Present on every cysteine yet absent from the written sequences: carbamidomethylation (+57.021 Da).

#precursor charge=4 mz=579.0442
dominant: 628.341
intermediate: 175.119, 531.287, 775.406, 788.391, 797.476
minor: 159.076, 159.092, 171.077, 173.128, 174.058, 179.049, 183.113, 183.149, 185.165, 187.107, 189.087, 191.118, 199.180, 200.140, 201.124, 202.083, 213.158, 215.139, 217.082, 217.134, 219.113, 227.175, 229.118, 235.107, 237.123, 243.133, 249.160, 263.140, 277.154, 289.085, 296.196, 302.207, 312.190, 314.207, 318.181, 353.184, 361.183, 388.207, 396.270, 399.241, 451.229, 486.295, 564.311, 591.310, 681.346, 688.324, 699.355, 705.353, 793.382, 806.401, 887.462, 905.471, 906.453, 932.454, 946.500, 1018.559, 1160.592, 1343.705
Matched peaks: int. ST-H2O = 171.077 | int. TV-CO = 173.128 | y1 = 175.119 | int. TV-H2O = 183.113 | int. VL-CO = 185.165 | int. ST = 189.087 | int. TV = 201.124 | int. SGG = 202.083 | int. VL = 213.158 | int. DL = 229.118 | int. YA = 235.107 | int. LY-CO = 249.160 | int. LY = 277.154 | int. TVL-H2O = 296.196 | int. TVL = 314.207 | b6²⁺ = 353.184 | y3 = 361.183 | y7²⁺ = 388.207 | y5 = 531.287 | b5 = 591.310 | y6 = 628.341 | b6-NH3 = 688.324 | b6 = 705.353 | y7 = 775.406 | b7-H2O = 788.391 | b7 = 806.401 | b8-H2O = 887.462 | b8 = 905.471 | y8 = 906.453 | b9 = 1018.559
Suggested sequence: KDLYANTVLSGGSTMFPGIADR
Conf.: 99%
Mods: none | Elemental formula: C101H161N27O33S | Precursor mass error: +0.3 ppm | Bond coverage: 11 of 21 | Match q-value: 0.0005 | Protein: Actin (NEMVEDRAFT_v1g169611, A7SEB1) | Position in protein: 291-312 | Neutral mass: 2312.148 Da | Order not shown by the fragments: K1-A5, S10-T14, G18-I19, A20-D21

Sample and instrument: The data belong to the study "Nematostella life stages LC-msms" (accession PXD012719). The specimen is from Nematostella vectensis. The enzyme used for digestion was trypsin. Recorded on Q Exactive. Fragment m/z values are singly charged equivalents where a charge could be assigned, and as recorded otherwise.